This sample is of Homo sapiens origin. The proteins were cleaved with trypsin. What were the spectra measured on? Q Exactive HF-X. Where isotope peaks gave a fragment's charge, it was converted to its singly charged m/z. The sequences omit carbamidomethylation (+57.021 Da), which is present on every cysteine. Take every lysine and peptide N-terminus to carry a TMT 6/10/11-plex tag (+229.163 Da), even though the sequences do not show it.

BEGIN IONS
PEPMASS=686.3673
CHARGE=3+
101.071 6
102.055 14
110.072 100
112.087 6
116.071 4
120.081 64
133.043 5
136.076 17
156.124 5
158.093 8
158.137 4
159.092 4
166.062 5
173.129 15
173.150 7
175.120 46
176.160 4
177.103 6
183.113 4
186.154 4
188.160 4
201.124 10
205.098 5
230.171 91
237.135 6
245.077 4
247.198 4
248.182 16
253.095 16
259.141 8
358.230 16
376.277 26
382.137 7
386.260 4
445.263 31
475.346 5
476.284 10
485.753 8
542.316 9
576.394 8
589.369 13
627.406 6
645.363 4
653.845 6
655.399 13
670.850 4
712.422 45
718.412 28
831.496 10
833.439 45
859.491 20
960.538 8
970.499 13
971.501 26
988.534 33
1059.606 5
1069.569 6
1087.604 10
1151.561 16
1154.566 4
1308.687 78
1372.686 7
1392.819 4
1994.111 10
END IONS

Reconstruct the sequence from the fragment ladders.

Charge 3+ and m/z 686.3673 put the neutral mass of the precursor at 2056.080 Da.

y series, C-terminal end first, starting from the mass of water plus a proton (19.018):
y1 175.120: +156.102 = R
y(n) 476.284: +301.164 = a gap of unknown composition
y(n) 589.369: +113.085 = L/I
y(n) 718.412: +129.043 = E
y(n) 833.439: +115.027 = D
y(n) 970.499: +137.060 = H
y(n) 1069.569: +99.070 = V
Going from the last y ion to the whole peptide (MH+): 987.52 = a gap of unknown composition

b fragments, read from the N-terminus, starting with one proton (1.007):
b1 358.230: +357.223 = Q with the terminal +229.16
b2 445.263: +87.033 = S
b3 542.316: +97.053 = P
b4 655.399: +113.083 = L/I
b5 712.422: +57.023 = G
b6 859.491: +147.069 = F
b7 988.534: +129.043 = E
b8 1087.604: +99.070 = V

Sequence with mass gaps: QSPLGFEVHDEL[gap 301.164]R. Read L as L or I.

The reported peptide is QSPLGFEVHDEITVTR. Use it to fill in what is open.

TVT accounts for the 301.164 gap (calc. 301.164).
The peptide's calculated mass is 2056.079 Da.

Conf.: very high, 99%
Ion assignments: 110.072 H immonium | 230.171 intact tag | 120.081 F immonium | 175.120 y1 | 712.422 b5 | 833.439 y7 | 988.534 b7 | 445.263 b2 | 718.412 y6 | 971.501 b7-NH3 | 859.491 b6 | 358.230 b1 | 253.095 internal HD | 173.129 internal TV-CO | 102.055 E immonium | 655.399 b4 | 970.499 y8 | 589.369 y5 | 831.496 a6 | 201.124 internal TV | 1087.604 b8 | 476.284 y4 | 542.316 b3 | 485.753 y8^2 | 158.093 y1-NH3 | 259.141 y2-NH3 | 960.538 a7 | 382.137 internal HDE | 177.103 internal GF-CO | 1069.569 y9 | 101.071 Q immonium | 112.087 R-NH3 immonium | 627.406 a4 | 237.135 internal VH | 1059.606 a8 | 205.098 internal GF | 183.113 internal TV-H2O | 245.077 internal DE